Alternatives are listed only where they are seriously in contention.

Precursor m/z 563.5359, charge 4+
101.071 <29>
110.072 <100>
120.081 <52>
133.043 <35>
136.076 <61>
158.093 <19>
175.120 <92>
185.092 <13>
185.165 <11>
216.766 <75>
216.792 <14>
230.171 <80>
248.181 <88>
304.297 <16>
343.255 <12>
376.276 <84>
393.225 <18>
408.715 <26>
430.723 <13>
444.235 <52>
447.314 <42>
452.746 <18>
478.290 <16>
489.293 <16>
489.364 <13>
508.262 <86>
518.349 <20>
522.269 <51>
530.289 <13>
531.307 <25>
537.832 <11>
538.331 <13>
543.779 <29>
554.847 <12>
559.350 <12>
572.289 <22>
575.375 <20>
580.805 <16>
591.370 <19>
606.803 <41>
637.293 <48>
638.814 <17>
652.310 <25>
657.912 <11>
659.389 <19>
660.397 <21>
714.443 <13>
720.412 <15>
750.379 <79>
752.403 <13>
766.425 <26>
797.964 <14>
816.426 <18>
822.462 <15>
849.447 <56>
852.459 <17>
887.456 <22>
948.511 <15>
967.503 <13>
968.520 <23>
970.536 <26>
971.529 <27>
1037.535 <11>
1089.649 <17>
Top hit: (tmt)-YHAGSAAQAGC(cam)VVLDEAFR
Reliability: 99%
Other possibilities: none
Modifications: a TMT 6/10/11-plex tag on the N-terminus and carbamidomethylation on C11
Formula: C95[13C]4H152N27[15N]O30S
Calculated monoisotopic mass: 2250.1054 Da
Backbone bonds with an ion: 13 of 18
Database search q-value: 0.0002
Protein: Beta-hexosaminidase subunit alpha (Hexa, Q641X3)
Residues: 48-66
Taxon: Rattus norvegicus
Order not shown by the fragments: Y1-H2, A3-A6, A17-F18
Identified fragments:
- 175.12: y1
- 393.23: y3
- 522.27: y4
- 637.29: y5
- 750.38: y6
- 849.45: y7
- 948.51: y8
- 530.29: b2
- 816.43: b6
- 408.72: b6++
- 887.46: b7
- 444.24: b7++
- 508.26: b8++
- 543.78: b9++
- 572.29: b10++
- 652.31: b11++
- 158.09: y1-NH3
- 101.07: Q immonium
- 110.07: H immonium
- 120.08: F immonium
- 133.04: C(cam) immonium
- 136.08: Y immonium
- 230.17: tag ion

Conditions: Taxon: Rattus norvegicus. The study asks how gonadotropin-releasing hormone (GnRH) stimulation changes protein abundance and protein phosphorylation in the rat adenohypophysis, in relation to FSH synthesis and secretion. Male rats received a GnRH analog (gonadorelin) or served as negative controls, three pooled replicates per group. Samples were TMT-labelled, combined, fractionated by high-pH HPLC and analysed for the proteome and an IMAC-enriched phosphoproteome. The digest was prepared with trypsin. Spectra were recorded on Q Exactive HF using HCD fragmentation.